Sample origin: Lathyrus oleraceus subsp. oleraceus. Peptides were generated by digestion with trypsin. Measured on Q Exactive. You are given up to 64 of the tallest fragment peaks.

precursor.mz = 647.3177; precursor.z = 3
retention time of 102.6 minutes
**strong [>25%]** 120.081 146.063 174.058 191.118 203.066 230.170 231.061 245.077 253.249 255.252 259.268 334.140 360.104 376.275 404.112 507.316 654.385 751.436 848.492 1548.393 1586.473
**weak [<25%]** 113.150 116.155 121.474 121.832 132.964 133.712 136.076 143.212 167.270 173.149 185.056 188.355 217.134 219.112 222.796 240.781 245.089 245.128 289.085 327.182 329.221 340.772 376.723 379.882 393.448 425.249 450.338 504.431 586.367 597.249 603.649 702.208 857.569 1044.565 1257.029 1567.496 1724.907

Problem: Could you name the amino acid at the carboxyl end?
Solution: Lysine (K).

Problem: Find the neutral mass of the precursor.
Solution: Mass (neutral) 1938.931 Da, computed as (m/z − 1.00728) × 3.

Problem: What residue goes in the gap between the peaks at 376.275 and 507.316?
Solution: Between the peaks lies a gap of 131.041, matching methionine (M), for which the residue mass is 131.040.

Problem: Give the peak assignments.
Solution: y_1+ +K[TMT6plex] 376.275, y_2+ +M 507.316, y_3+ +F 654.385, y_4+ +P 751.436, y_5+ +P 848.492, b_1+ +[Acetyl]-M 174.058, b_2+ +D 289.085, b_3+ +D 404.112, a_1+ 146.063, internal AF-CO 191.118, internal DD-CO 203.066, internal PF-CO 217.134, internal AF 219.112, internal DD 231.061, internal DE 245.077, internal PF 245.128, internal AFD 334.140, internal DDE 360.104, imm F 120.081, intact tag 230.170

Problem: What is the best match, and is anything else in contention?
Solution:
* [Acetyl]-MDDEIAFDLPPFMK[TMT6plex] | confident

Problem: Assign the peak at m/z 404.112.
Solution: That's b_3+ at m/z 404.112, in other words the first 3 residues (MDD), charge 1+.